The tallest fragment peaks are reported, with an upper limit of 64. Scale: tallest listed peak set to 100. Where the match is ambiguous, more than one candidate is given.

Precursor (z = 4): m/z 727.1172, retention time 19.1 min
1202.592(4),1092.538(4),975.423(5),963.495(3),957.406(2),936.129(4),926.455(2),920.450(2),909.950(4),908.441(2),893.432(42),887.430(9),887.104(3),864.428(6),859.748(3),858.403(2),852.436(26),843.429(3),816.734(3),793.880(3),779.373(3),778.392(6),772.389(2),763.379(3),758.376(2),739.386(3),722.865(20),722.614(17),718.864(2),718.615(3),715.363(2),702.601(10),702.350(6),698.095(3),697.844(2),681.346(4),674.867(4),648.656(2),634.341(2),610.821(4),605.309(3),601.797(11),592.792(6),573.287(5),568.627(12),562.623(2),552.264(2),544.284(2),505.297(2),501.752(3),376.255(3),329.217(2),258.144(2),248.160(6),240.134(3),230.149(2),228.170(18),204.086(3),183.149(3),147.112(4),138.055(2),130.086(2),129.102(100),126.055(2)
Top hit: VKTEDEKEKDPEEKKEVTEEEKTK
Reliability: very high
Alternative assignments: none in contention
Calculated monoisotopic mass: 2904.4452 Da | Precursor error: -1.9 ppm | Explained intensity: 85% | Protein: Histone deacetylase 1 (HDAC1, Q13547) | Protein positions: 443-466 | Residues the ladder does not order: E6-K9, P11-E12
What each peak is:
ion	m/z
y1	147.112
y2	248.160
y3	376.255
y4	505.297
y5	634.341
y6	763.379
y7	864.428
y8	963.495
y9	1092.538
y10^2	610.821
y11^2	674.867
y12^2	739.386
y14^2	852.436
y14^3	568.627
y15^2	909.950
y19^3	778.392
y20^3	816.734
y21^3	859.748
y22^3	893.432
y23^3	936.129
y23^4	702.350
b2	228.170
b3	329.217
b5	573.287
b9^2	544.284
b10	1202.592
b10^2	601.797
b13^2	779.373
b15^3	605.309
b17^3	681.346
b23^3	920.450
y1-H2O	129.102
y1-NH3	130.086
y2-H2O	230.149
b10-H2O^2	592.792
parent-H2O^4	722.614
parent-NH3^4	722.865
internal-EK-H2O	240.134
internal-EK	258.144
y23^4+i	702.601

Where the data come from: The analysed material came from Homo sapiens. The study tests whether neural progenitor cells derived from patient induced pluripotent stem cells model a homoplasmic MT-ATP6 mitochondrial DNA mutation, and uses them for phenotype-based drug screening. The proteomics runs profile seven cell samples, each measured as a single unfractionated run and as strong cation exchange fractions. Sample conditions: method: strong cation exchange fractionation; extract: strong cation exchange peptide fraction; fraction: SCX fraction 5. For digestion, trypsin was used. The technique used to fragment the peptides was HCD.